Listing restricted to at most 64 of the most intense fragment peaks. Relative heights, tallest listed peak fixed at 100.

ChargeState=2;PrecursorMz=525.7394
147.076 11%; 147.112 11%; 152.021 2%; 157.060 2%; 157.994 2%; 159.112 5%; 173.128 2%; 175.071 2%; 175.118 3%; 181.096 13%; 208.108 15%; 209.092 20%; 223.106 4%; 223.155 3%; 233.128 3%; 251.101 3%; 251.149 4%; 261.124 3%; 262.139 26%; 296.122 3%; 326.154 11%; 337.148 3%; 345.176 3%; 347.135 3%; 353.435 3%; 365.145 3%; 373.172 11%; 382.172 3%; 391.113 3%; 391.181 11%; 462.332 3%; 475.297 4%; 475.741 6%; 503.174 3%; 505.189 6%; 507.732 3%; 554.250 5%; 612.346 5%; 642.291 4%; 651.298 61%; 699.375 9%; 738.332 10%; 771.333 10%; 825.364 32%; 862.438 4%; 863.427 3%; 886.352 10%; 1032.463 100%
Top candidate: QPSSPYEDK - very strong, 99%
Elemental formula: C45H67N11O18
Matched intensity: 56%
Backbone bonds with an ion: 7 of 8
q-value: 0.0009
From protein: Serine/arginine repetitive matrix protein 2 (SRRM2, Q9UQ35)
Species: Homo sapiens
Observed mass: 1049.464 Da
Order taken from the database: Q1-P2
Matched peaks:
- y1, 147.112
- y2, 262.139
- y3, 391.181
- y4, 554.250
- y5, 651.298
- y5(2+), 326.154
- y6, 738.332
- y7, 825.364
- y3-18, 373.172
- b2-18, 208.108
- b2-17, 209.092
- b3-17, 296.122
- b4-18, 382.172
- b6-18, 642.291
- b7-18, 771.333
- b8-18, 886.352
- int(SS-28), 147.076
- int(SS-18), 157.060
- int(SS), 175.071
- int(PY-28), 233.128
- int(PY), 261.124

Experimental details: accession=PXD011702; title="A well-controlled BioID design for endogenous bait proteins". Material from Homo sapiens was analysed. Protein digestion was performed with trypsin. The spectra were recorded on Q Exactive. Processing: isotope clusters collapsed and converted to charge 1; other peaks left as measured.